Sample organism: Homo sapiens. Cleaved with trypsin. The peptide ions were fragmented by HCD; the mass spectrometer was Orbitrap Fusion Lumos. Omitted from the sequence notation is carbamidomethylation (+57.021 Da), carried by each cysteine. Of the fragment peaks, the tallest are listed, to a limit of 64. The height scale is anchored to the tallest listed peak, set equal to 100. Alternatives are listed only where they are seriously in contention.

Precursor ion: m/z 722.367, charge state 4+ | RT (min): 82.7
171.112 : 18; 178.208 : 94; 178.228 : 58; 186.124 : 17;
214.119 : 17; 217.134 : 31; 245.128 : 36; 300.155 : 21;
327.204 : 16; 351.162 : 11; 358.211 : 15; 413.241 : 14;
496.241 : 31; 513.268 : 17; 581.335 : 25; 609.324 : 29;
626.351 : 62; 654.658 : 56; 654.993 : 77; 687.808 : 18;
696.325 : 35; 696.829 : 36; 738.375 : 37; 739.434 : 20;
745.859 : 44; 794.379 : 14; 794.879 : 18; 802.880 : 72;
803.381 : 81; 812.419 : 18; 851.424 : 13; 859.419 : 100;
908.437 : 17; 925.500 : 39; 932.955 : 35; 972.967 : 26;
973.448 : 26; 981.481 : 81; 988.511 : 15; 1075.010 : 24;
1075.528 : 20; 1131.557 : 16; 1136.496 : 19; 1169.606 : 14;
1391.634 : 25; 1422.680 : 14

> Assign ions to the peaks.
mz,ion
496.241,y4
738.375,y5 +K[GG]
988.511,y7 +HI
1391.634,y10 +NCE
696.325,y10++
745.859,y11++ +V
802.880,y12++ +N
859.419,y13++ +L
932.955,y14++ +F
981.481,y15++ +P
654.658,y15+++
171.112,b2 +LG
300.155,b3 +E
413.241,b4 +I
626.351,b6 +NV
739.434,b7 +I
925.500,b9 +GE
1169.606,b11 +PF
687.808,y10-NH3++
972.967,y15-NH3++
609.324,b6-NH3
186.124,NV-CO internal
214.119,NV internal
217.134,PF-CO internal
245.128,PF internal
327.204,INV internal
358.211,PFL internal
654.993,y15+++ iso1
696.829,y10++ iso1
803.381,y12++ iso1

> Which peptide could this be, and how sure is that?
{"LGEINVIGEPFLNVNCEHIK[GG]SFDK": 0.98}

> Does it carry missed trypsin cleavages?
No.

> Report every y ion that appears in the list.
y4, y5, y7, y10, y11, y12, y13, y14 and y15.